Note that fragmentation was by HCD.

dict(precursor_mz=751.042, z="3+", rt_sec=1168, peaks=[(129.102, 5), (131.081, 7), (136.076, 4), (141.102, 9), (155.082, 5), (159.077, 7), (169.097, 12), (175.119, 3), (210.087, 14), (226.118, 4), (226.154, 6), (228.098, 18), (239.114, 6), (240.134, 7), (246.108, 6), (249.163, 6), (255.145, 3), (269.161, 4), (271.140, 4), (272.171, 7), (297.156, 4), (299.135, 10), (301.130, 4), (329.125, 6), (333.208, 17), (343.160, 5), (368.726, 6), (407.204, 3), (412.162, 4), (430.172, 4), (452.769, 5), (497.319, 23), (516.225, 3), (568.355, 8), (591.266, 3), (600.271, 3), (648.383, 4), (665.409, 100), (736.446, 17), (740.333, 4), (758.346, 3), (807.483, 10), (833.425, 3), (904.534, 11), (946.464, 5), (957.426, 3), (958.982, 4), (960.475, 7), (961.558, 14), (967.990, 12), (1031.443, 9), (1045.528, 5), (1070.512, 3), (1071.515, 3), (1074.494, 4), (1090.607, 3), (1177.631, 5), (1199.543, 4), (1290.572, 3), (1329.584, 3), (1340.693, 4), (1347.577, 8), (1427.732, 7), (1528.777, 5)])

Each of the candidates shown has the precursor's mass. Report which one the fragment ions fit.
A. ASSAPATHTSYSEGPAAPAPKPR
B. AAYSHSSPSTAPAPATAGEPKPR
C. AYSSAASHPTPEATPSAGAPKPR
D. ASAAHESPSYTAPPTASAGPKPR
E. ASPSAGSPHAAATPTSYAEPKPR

ASSAPATHTSYSEGPAAPAPKPR, option A. How many b and y ions does each candidate match? 26 for A, 4 for B, 7 for C, 5 for D and 6 for E.

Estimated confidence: 0.99
Peak assignments: 131.081 = a(2), 136.076 = imm(Y), 141.102 = AP-CO internal, 155.082 = GP internal, 159.077 = b(2), 169.097 = AP internal, 175.119 = y(1), 226.118 = GPA internal, 226.154 = PK internal, 228.098 = b(3)-H2O, 239.114 = TH internal, 240.134 = APA internal, 246.108 = b(3), 249.163 = y(4)^2, 255.145 = y(2)-NH3, 272.171 = y(2), 297.156 = GPAA internal, 299.135 = b(4)-H2O, 333.208 = y(6)^2, 343.160 = SSAP internal, 368.726 = y(7)^2, 407.204 = PATH internal, 452.769 = y(9)^2, 497.319 = y(4), 568.355 = y(5), 648.383 = y(6)-NH3, 665.409 = y(6), 736.446 = y(7), 758.346 = b(16)^2, 807.483 = y(8), 833.425 = y(16)^2, 904.534 = y(9), 958.982 = y(19)-H2O^2, 961.558 = y(10), 967.990 = y(19)^2, 1074.494 = b(11), 1090.607 = y(11), 1177.631 = y(12), 1290.572 = b(13), 1340.693 = y(13), 1347.577 = b(14), 1427.732 = y(14), 1528.777 = y(15)